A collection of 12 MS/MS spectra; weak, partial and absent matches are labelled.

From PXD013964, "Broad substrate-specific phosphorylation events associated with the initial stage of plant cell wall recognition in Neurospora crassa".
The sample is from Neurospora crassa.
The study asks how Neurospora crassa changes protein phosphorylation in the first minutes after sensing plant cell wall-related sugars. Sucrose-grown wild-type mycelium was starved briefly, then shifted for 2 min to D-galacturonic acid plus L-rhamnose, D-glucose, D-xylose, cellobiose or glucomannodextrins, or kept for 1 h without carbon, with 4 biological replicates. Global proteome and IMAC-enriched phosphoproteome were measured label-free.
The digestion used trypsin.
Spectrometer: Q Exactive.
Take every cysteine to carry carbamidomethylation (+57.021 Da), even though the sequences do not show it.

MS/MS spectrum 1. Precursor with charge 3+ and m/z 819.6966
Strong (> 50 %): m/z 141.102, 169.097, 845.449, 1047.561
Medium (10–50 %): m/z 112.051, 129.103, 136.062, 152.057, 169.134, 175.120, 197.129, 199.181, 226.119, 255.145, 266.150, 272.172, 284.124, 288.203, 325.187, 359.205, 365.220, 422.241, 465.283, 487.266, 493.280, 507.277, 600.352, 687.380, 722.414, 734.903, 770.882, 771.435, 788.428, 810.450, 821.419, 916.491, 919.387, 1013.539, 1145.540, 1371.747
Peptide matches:
1. KS[+79.9663]PSQES[+79.9663]LPADSGPAGTSLQSPR	45%
2. KSPS[+79.9663]QES[+79.9663]LPADSGPAGTSLQSPR	25%
3. KS[+79.9663]PS[+79.9663]QESLPADSGPAGTSLQSPR	15%
4. something unlisted	15%
The fragments leave the site open.
Annotated peaks (top candidate):
845.449: y8+
175.120: y1+
284.124: int PAD
272.172: y2+
687.380: y6+
1013.539: y10+
788.428: y7+
916.491: y9+
226.119: int GPA
359.205: y3+
507.277: y10++
919.387: b8-H3PO4+
487.266: y4+
255.145: y2-NH3+
600.352: y5+

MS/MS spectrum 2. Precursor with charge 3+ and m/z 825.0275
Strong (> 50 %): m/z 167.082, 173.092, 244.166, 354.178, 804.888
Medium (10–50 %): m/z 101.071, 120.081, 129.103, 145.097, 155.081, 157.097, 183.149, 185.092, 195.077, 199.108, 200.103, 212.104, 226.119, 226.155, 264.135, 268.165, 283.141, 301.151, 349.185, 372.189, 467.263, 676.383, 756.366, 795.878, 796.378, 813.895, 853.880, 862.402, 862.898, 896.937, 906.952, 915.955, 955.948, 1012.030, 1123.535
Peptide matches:
1. TAAGALPS[+79.9663]PPAES[+79.9663]GSEVDRFEPK	40%
2. TAAGALPS[+79.9663]PPAESGS[+79.9663]EVDRFEPK	30%
3. TAAGALPSPPAES[+79.9663]GS[+79.9663]EVDRFEPK	15%
The fragments leave the site open.
Annotated peaks (top candidate):
354.178: b5-H2O+
244.166: y2+
173.092: b2+
145.097: a2+
200.103: int AAG
283.141: b4-H2O+
372.189: b5+
129.103: y1-H2O+
813.895: y15-H3PO4++
467.263: b6-H2O+
853.880: y15-H2O++
155.081: b2-H2O+
301.151: b4+
226.155: y2-H2O+
676.383: y5+
120.081: Imm-F
226.119: b3-H2O+

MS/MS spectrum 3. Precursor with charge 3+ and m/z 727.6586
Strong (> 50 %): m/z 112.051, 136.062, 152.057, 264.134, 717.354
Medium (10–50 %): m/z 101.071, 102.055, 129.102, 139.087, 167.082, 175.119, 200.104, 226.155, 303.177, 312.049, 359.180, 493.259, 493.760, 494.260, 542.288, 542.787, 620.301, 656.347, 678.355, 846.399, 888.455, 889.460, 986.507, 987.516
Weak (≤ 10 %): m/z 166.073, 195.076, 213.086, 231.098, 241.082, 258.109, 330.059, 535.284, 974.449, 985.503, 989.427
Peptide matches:
1. ETT[+79.9663]PKPTATEAQEPSTEQR	65%
2. ETTPKPT[+79.9663]ATEAQEPSTEQR	15%
3. ETTPKPTAT[+79.9663]EAQEPSTEQR	10%
The fragments leave the site open.
Annotated peaks (top candidate):
717.354: y6+
102.055: a1+
175.119: y1+
303.177: y2+
846.399: y7+
359.180: y6++
101.071: Imm-Q
620.301: y5+
974.449: y8+
231.098: b2+
213.086: b2-H2O+
989.427: b9-H2O+

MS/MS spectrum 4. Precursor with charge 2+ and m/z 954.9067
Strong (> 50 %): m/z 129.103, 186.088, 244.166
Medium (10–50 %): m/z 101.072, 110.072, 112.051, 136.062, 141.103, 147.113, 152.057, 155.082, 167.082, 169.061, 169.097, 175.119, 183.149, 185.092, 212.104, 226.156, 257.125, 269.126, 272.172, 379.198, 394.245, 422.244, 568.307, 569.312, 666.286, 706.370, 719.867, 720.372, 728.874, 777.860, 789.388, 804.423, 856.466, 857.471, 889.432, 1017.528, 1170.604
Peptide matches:
1. GQAPGGPIFHNS[+79.9663]PGST[+79.9663]PK	70%
2. GQAPGGPIFHNS[+79.9663]PGS[+79.9663]TPK	20%
The fragments leave the site open.
Annotated peaks (top candidate):
244.166: y2+
186.088: b2+
129.103: y1-H2O+
226.156: y2-H2O+
666.286: y6+
212.104: int PGG
147.113: y1+
257.125: b3+
169.061: b2-NH3+
777.860: y15-H3PO4++
422.244: int PGGPI
101.072: Imm-Q
110.072: Imm-H
569.312: int PGGPIF
568.307: y6-H3PO4+

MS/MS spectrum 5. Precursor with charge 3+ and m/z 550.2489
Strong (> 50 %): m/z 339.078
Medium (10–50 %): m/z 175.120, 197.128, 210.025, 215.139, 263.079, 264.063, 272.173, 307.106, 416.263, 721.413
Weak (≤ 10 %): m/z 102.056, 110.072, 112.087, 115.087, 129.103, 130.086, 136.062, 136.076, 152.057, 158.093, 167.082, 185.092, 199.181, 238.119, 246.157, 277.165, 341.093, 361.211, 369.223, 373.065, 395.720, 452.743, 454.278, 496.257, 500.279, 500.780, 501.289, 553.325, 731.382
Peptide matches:
1. ELTTDSNS[+79.9663]PAHAVAR	98%
Annotated peaks:
215.139: a2+
175.120: y1+
721.413: y7+
416.263: y4+
553.325: y5+
110.072: Imm-H
277.165: y5++
361.211: y7++
395.720: y8-H3PO4++
496.257: y10-H3PO4++
158.093: y1-NH3+
112.087: Imm-R-NH3
452.743: y9-H3PO4++
102.056: a1+
246.157: y2+

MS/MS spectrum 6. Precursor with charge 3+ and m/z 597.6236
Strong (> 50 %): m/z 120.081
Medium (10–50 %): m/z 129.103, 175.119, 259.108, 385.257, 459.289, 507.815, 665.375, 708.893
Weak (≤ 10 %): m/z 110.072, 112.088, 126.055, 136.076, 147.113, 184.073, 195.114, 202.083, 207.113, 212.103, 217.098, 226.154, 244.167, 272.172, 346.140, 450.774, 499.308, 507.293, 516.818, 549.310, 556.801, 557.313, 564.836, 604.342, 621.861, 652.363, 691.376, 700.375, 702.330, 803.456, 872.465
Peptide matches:
1. [+42.0106]-SFSSNNPPPRLS[+79.9663]PLR	99%
Annotated peaks:
120.081: Imm-F
507.815: y9-H3PO4++
175.119: y1+
385.257: y3+
708.893: y13-H3PO4++
259.108: b2-H2O+
459.289: y8-H3PO4++
665.375: y12-H3PO4++
556.801: y9++
564.836: y10-H3PO4++
184.073: int SN-H2O
346.140: b3-H2O+
621.861: y11-H3PO4++
202.083: int SN
112.088: Imm-R-NH3
195.114: int PP
212.103: int NP

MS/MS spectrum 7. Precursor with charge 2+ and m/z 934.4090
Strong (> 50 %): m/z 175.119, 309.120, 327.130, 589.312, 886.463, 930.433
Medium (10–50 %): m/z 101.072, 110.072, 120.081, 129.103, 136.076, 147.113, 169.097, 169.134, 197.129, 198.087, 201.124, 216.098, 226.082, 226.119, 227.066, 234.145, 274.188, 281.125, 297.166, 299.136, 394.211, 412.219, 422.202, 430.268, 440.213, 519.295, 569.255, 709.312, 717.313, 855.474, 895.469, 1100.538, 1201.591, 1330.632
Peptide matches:
1. [+42.0106]-SNT[+79.9663]IETGLPEDWEVR	75%
2. [+42.0106]-S[+79.9663]NTIETGLPEDWEVR	20%
The fragments leave the site open.
Annotated peaks (top candidate):
327.130: b3-H3PO4+
930.433: y7+
175.119: y1+
589.312: y4+
226.082: b2-H2O+
274.188: y2+
227.066: b2-NH3+
440.213: b4-H3PO4+
216.098: a2+
1100.538: y9+
1201.591: y10+
569.255: b5-H3PO4+
1330.632: y11+

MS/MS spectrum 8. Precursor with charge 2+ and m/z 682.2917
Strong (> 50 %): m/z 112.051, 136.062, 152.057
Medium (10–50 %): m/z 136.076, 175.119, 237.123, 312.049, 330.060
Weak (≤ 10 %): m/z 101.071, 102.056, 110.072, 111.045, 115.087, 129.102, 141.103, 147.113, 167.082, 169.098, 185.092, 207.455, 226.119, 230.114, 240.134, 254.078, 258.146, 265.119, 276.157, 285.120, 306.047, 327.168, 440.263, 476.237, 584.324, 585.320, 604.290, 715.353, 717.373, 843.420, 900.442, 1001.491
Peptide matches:
1. TYTGGS[+79.9663]IGAAEEK	80%
2. TYT[+79.9663]GGSIGAAEEK	20%
The fragments leave the site open.
Annotated peaks (top candidate):
237.123: a2+
136.076: Imm-Y
604.290: y6+
129.102: y1-H2O+
265.119: b2+
1001.491: y11-H3PO4+
900.442: y10-H3PO4+
476.237: y4+
258.146: y2-H2O+
147.113: y1+
276.157: y2+
102.056: Imm-E
717.373: y7+
843.420: y9-H3PO4+

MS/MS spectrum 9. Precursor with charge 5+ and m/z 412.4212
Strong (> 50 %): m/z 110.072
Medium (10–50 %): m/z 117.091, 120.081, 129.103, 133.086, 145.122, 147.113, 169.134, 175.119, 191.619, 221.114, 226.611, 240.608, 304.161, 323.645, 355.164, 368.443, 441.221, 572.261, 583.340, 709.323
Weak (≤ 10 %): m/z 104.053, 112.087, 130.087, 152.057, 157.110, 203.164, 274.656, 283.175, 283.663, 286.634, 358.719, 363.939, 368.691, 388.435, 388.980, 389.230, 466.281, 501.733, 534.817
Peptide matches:
1. AKT[+79.9663]PSGGLTPHAVRPVPHR	65%
2. AKTPSGGLT[+79.9663]PHAVRPVPHR	20%
3. AKTPS[+79.9663]GGLTPHAVRPVPHR	5%
The fragments leave the site open.
Annotated peaks (top candidate):
110.072: Imm-H
175.119: y1+
583.340: y10++
466.281: y8++
157.110: y1-H2O+
283.175: b3-H3PO4+
112.087: Imm-R-NH3
389.230: y10+++
534.817: y9++

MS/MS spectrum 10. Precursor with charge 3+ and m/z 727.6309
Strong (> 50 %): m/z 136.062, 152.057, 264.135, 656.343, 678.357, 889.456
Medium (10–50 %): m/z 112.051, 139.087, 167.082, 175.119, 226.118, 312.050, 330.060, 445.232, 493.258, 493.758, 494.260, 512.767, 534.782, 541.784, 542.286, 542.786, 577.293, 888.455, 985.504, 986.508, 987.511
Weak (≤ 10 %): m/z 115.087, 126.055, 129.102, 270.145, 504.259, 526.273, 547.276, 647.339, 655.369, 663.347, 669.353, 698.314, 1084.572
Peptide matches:
1. ASSTTGSAAAAAAGGGPT[+79.9663]S[+79.9663]PSESK	15%
2. ASSTTGSAAAAAAGGGPTS[+79.9663]PS[+79.9663]ESK	10%
3. ASSTTGSAAAAAAGGGPTS[+79.9663]PSES[+79.9663]K	5%
4. something unlisted	70%
The fragments leave the site open.
Annotated peaks (top candidate):
547.276: y5+
129.102: y1-H2O+

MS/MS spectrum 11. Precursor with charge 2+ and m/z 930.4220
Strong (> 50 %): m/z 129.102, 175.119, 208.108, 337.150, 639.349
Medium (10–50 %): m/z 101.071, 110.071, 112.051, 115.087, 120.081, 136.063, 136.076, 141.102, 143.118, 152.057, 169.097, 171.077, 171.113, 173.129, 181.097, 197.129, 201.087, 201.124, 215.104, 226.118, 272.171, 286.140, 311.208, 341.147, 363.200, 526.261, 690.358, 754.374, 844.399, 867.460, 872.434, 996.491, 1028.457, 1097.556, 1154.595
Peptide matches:
1. QPQLS[+79.9663]ETEIDIYTSR	99%
Annotated peaks:
337.150: b3-NH3+
208.108: b2-H2O+
175.119: y1+
639.349: y5+
226.118: b2+
526.261: y4+
136.076: Imm-Y
754.374: y6+
101.071: a1+
867.460: y7+
996.491: y8+
363.200: y3+
1097.556: y9+

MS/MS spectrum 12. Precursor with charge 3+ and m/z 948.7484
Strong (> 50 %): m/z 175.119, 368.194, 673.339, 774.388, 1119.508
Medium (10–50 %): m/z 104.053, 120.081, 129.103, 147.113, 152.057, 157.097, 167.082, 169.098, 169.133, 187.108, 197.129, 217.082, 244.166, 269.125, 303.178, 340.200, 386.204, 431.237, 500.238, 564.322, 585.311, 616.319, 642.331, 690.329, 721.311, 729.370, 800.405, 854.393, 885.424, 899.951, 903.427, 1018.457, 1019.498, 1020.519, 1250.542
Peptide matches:
1. VGAGTPVTSDAVS[+79.9663]DASVMTDETGGQQQR	25%
2. VGAGTPVTS[+79.9663]DAVSDASVMTDETGGQQQR	20%
3. VGAGTPVTSDAVSDAS[+79.9663]VMTDETGGQQQR	20%
4. VGAGTPVT[+79.9663]SDAVSDASVMTDETGGQQQR	15%
5. something unlisted	20%
The fragments leave the site open.
Annotated peaks (top candidate):
673.339: y6+
175.119: y1+
774.388: y7+
1119.508: y10+
368.194: b5-H2O+
1250.542: y11+
1018.457: y9+
903.427: y8+
616.319: y5+
431.237: y3+
303.178: y2+
129.103: a2+
197.129: int PV
104.053: Imm-M
169.133: int PV-CO
386.204: b5+
169.098: int SV-H2O
885.424: b10+
217.082: int TD
564.322: b7-H2O+
157.097: b2+
500.238: int PVTSD
187.108: int SV